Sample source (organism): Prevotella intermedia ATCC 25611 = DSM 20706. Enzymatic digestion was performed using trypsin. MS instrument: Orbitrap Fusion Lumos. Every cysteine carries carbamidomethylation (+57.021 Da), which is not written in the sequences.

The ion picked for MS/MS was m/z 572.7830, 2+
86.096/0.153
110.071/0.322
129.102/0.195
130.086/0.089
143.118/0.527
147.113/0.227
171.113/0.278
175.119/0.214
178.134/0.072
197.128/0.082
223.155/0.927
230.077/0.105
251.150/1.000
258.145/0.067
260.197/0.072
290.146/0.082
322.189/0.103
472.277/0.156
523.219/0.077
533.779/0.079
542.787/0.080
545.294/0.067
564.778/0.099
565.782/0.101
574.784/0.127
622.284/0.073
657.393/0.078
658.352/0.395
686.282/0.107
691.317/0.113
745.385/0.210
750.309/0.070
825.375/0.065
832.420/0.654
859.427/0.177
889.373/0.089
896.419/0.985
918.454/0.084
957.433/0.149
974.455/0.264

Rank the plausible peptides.
1. GLDNSSPAIDR | 0.99

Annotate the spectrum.
175.119 -> y1, 290.146 -> y2, 658.352 -> y6, 745.385 -> y7, 859.427 -> y8, 974.455 -> y9, 171.113 -> b2, 957.433 -> y9-NH3, 143.118 -> a2, 258.145 -> a3, 86.096 -> L/I immonium

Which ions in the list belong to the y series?
y1, y2, y6, y7, y8 and y9.